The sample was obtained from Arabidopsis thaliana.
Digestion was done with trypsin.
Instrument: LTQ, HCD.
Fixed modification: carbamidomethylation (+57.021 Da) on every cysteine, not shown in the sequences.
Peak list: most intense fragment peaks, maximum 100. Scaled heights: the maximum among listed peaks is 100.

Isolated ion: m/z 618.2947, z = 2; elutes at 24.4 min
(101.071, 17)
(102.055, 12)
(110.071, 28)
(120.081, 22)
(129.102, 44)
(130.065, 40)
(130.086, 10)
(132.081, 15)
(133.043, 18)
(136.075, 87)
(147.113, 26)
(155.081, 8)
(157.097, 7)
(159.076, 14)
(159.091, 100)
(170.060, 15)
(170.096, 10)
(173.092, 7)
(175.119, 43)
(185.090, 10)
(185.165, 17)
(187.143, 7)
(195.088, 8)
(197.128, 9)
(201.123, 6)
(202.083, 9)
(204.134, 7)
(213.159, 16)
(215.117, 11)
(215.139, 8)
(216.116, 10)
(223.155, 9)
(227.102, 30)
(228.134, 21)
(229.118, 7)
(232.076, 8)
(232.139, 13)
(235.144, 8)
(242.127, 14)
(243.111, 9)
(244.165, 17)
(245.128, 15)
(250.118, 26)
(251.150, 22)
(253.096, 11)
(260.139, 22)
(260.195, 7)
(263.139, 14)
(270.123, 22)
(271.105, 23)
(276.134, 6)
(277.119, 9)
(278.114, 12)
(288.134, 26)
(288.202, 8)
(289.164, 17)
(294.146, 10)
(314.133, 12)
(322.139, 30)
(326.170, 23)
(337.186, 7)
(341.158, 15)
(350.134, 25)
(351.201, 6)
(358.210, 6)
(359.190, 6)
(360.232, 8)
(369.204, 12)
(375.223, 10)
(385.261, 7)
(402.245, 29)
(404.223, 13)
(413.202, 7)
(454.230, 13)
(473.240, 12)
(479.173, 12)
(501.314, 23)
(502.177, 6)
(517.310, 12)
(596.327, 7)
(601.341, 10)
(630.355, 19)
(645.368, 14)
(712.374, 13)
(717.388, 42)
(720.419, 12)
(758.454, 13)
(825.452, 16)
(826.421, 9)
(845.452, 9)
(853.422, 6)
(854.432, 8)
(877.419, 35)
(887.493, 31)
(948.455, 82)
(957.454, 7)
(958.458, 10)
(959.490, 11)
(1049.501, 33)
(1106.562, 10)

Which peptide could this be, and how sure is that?
  WTACSEVLNR (almost certain)

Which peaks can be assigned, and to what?
Imm-E (102.06), Imm-C(cam) (133.04), Imm-W (159.09), y1 (175.12), a2 (260.14), b2-H2O (270.12), b2 (288.13), y2 (289.16), b3-H2O (341.16), y3 (402.25), y4 (501.31), y5 (630.36), y6 (717.39), y7 (877.42), y8 (948.46), y9 (1049.50)